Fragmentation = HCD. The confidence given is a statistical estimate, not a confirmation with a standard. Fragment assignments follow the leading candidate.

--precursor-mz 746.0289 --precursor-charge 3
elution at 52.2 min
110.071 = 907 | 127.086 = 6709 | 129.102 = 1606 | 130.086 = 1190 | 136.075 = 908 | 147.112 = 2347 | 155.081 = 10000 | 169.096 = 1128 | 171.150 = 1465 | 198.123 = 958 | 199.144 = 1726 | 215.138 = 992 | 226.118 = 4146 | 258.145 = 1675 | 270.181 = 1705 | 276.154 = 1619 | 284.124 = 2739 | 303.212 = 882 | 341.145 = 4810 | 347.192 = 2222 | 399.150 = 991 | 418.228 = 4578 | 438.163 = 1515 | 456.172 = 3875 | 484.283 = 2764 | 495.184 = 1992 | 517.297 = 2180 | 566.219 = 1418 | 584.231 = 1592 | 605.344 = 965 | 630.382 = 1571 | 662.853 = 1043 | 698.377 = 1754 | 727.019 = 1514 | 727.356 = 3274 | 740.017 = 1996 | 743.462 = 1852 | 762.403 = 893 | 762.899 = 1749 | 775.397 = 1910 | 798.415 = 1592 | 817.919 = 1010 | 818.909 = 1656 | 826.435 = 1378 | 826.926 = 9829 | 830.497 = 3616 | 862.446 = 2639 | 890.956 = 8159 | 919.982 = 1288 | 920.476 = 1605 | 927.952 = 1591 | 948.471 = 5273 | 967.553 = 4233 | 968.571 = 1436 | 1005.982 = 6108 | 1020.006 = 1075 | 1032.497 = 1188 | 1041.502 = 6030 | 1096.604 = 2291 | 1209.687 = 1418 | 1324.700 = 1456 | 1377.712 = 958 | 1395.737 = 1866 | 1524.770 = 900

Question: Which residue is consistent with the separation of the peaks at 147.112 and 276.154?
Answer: The peaks are 129.042 apart, matching glutamate (E) with residue mass 129.043.

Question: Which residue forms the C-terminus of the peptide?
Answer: K, that is, lysine.

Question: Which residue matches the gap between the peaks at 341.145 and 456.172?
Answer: A difference of 115.027 is observed; it matches aspartate (D), residue mass 115.027.

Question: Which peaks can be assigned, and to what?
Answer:
m/z 147.112: y1+
m/z 276.154: y2+
m/z 347.192: y3+
m/z 418.228: y4+
m/z 517.297: y5+
m/z 630.382: y6+
m/z 743.462: y7+
m/z 830.497: y8+
m/z 967.553: y9+
m/z 484.283: y9++
m/z 1096.604: y10+
m/z 1209.687: y11+
m/z 605.344: y11++
m/z 1324.700: y12+
m/z 662.853: y12++
m/z 1395.737: y13+
m/z 698.377: y13++
m/z 762.899: y14++
m/z 798.415: y15++
m/z 826.926: y16++
m/z 862.446: y17++
m/z 890.956: y18++
m/z 948.471: y19++
m/z 1005.982: y20++
m/z 1041.502: y21++
m/z 727.019: y22+++
m/z 155.081: b2+
m/z 226.118: b3+
m/z 341.145: b4+
m/z 456.172: b5+
m/z 584.231: b7+
m/z 129.102: y1-H2O+
m/z 130.086: y1-NH3+
m/z 258.145: y2-H2O+
m/z 817.919: y16-H2O++
m/z 1032.497: y21-H2O++
m/z 438.163: b5-H2O+
m/z 495.184: b6-H2O+
m/z 566.219: b7-H2O+
m/z 127.086: a2+
m/z 198.123: a3+
m/z 740.017: precursor-H2O+++
m/z 169.096: internal PA
m/z 284.124: internal PAD
m/z 399.150: internal PADD
m/z 110.071: H immonium
m/z 727.356: y22+++ 13C

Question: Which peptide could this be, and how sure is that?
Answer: GPADDGAGAQ(deam)ADLEHSLLVAAEK 0.99